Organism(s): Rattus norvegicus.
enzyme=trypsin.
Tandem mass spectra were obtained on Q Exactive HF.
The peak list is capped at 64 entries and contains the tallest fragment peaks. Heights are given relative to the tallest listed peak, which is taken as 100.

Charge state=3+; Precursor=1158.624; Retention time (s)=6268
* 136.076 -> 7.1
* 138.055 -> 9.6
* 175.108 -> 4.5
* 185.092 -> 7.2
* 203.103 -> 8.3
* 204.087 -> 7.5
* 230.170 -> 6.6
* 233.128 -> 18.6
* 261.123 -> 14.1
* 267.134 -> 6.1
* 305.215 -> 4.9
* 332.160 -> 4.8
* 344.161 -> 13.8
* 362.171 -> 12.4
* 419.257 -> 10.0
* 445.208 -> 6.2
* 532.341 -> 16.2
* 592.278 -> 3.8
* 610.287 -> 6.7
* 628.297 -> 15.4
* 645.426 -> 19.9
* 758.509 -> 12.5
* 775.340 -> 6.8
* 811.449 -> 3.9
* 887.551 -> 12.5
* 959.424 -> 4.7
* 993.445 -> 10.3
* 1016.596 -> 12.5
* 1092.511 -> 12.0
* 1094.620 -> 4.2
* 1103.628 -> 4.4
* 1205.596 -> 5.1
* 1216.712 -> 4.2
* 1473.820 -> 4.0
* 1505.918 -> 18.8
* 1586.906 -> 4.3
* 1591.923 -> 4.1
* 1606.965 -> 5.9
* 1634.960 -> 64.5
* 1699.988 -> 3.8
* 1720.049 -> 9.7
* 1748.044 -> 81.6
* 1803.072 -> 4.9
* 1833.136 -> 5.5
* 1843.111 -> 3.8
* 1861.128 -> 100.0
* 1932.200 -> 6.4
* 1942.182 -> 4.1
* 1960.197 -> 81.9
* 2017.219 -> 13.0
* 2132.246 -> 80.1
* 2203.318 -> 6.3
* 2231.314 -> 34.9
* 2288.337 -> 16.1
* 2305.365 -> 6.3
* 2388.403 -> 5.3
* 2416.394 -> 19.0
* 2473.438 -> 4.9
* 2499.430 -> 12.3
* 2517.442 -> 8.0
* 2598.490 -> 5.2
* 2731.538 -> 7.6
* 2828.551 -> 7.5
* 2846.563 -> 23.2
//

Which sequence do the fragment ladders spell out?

With m/z 1158.624 and charge 3+, the precursor has a neutral mass of 3472.850 Da.

The b series is read from the N-terminus and starts from a proton (1.007):
b1 419.257: +418.250 = N with the terminal +304.21
b2 532.341: +113.084 = L/I
b3 645.426: +113.085 = L/I
b4 758.509: +113.083 = L/I
b5 887.551: +129.042 = E
b6 1016.596: +129.045 = E
b8 1505.918: +489.322 = maybe G + K(+304.21); order not shown
b9 1634.960: +129.042 = E
b10 1748.044: +113.084 = L/I
b11 1861.128: +113.084 = L/I
b12 1960.197: +99.069 = V
b13 2017.219: +57.022 = G
b14 2132.246: +115.027 = D
b15 2231.314: +99.068 = V
b16 2288.337: +57.023 = G
b17 2416.394: +128.057 = Q
b18 2517.442: +101.048 = T
b20 2731.538: +214.096 = maybe D + V; order not shown
b21 2846.563: +115.025 = D
Subtracting water and the last b ion from MH+: 609.28 = an open gap

The steps fix [+304.2071]-NLLLEE[gap 489.322]ELLVGDVGQT[gap 214.096]D[gap 609.28], where a mass stands for residues that they leave open. L is written for L/I.

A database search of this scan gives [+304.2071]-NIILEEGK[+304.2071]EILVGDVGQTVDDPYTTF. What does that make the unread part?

- GK[+304.2071]: calculated 489.324, observed 489.322
- VD: calculated 214.095, observed 214.096
- PYTTF: calculated 609.280, observed 609.28
The peptide's calculated mass is 3472.847 Da.

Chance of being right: 99%
Fragment assignments: Imm-Y = 136.076; internal TT-CO = 175.108; internal TT-H2O = 185.092; internal TT = 203.103; internal PY-CO = 233.128; internal PY = 261.123; y2 = 267.134; intact tag = 305.215; internal PYT-H2O = 344.161; internal PYT = 362.171; b1 = 419.257; b2 = 532.341; y5-H2O = 610.287; y5 = 628.297; b3 = 645.426; b4 = 758.509; b5 = 887.551; b6 = 1016.596; b8 = 1505.918; a9 = 1606.965; b9 = 1634.960; a10 = 1720.049; b10 = 1748.044; a11 = 1833.136; b11-H2O = 1843.111; b11 = 1861.128; a12 = 1932.200; b12-H2O = 1942.182; b12 = 1960.197; b13 = 2017.219; b14 = 2132.246; a15 = 2203.318; b15 = 2231.314; b16 = 2288.337; a17 = 2388.403; b17 = 2416.394; b18-H2O = 2499.430; b18 = 2517.442; b19-H2O = 2598.490; b20 = 2731.538; b21-H2O = 2828.551; b21 = 2846.563